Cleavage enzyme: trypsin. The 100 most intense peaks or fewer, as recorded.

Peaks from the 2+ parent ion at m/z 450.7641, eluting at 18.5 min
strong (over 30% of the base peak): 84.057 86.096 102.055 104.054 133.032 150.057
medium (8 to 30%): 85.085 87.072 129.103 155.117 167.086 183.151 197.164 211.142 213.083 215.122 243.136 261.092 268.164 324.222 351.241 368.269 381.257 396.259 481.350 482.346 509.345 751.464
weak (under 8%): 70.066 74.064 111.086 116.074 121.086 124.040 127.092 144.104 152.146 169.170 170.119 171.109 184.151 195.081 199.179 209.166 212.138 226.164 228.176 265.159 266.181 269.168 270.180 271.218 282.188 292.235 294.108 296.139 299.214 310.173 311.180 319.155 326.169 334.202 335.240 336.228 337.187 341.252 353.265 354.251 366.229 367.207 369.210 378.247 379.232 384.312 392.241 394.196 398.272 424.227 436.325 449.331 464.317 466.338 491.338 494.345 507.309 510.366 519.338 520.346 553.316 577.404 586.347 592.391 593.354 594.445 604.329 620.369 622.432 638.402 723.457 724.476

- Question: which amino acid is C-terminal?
  M = methionine.

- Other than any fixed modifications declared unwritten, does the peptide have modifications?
  No modification to report.

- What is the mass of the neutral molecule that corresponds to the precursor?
  First m/z − 1.00728, then × 2: 899.514 Da.

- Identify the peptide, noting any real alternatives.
  KGPIILEM
Estimated probability: 0.99

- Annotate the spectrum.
  150.057 y1, 396.259 b4, 509.345 b5, 622.432 b6, 751.464 b7, 261.092 y2-H2O, 265.159 b3-H2O, 378.247 b4-H2O, 379.232 b4-NH3, 491.338 b5-H2O, 368.269 a4, 481.350 a5, 268.164 int GPI, 324.222 int PII, 70.066 immonium P, 86.096 immonium L/I, 102.055 immonium E, 104.054 immonium M, 269.168 int GPI isotope, 482.346 a5 isotope

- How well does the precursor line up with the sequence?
  Calculation gives m/z 450.7648, hence an error of -1.5 ppm.

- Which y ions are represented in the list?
  y1.

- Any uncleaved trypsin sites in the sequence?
  The count is 1, after K1.